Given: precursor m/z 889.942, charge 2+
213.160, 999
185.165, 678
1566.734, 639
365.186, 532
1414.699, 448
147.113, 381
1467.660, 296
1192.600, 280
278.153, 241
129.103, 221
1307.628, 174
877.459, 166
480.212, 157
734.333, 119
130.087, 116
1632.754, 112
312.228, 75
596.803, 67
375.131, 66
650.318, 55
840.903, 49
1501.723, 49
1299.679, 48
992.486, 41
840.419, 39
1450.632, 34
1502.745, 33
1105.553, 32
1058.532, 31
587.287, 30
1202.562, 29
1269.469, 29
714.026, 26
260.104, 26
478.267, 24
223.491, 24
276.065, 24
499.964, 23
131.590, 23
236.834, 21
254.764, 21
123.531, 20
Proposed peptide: VLVC(+57.02)DSIDRAGIDSMK, probability 99%
Formula: C73H127N21O26S2
Calculated monoisotopic mass: 1777.8703 Da
Backbone bonds with an ion: 12 of 15
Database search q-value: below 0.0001
Species: Nitrososphaera viennensis
Precursor neutral mass: 1777.869 Da
Order taken from the database: V1-L2, S6-I7, G11-I12
Ions assigned:
213.160, 999 = b2
185.165, 678 = a2
1566.734, 639 = y14
365.186, 532 = y3
1414.699, 448 = b13
147.113, 381 = y1
1467.660, 296 = y13
1192.600, 280 = y11
278.153, 241 = y2
129.103, 221 = y1-H2O
1307.628, 174 = y12
877.459, 166 = y8
480.212, 157 = y4
734.333, 119 = y13(2+)
130.087, 116 = y1-NH3
1632.754, 112 = unknown
312.228, 75 = b3
596.803, 67 = y11(2+)
375.131, 66 = int. VC(+57.02)D
650.318, 55 = y6
840.903, 49 = unknown
1501.723, 49 = b14
1299.679, 48 = b12
992.486, 41 = y9
840.419, 39 = unknown
1450.632, 34 = y13-NH3
1502.745, 33 = unknown
1105.553, 32 = unknown
1058.532, 31 = b9
587.287, 30 = b5
1202.562, 29 = unknown
1269.469, 29 = unknown
714.026, 26 = unknown
260.104, 26 = int. VC(+57.02)
478.267, 24 = unknown
223.491, 24 = unknown
276.065, 24 = int. C(+57.02)D
499.964, 23 = unknown
131.590, 23 = unknown
236.834, 21 = unknown
254.764, 21 = unknown
123.531, 20 = unknown

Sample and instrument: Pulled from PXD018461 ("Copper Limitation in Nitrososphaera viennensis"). organism=Nitrososphaera viennensis EN76. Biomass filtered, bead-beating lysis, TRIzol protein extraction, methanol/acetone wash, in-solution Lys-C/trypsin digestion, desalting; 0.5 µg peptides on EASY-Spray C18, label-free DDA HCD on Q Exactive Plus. Experimental condition: strain: EN76; material: cells; treatment: copper limitation (TETA chelator); time: 13 days; extract: TRIzol protein extract. Enzymatic digestion was performed using trypsin. Instrument used: Q Exactive Plus. Note that fragments of known charge are reported as if singly charged.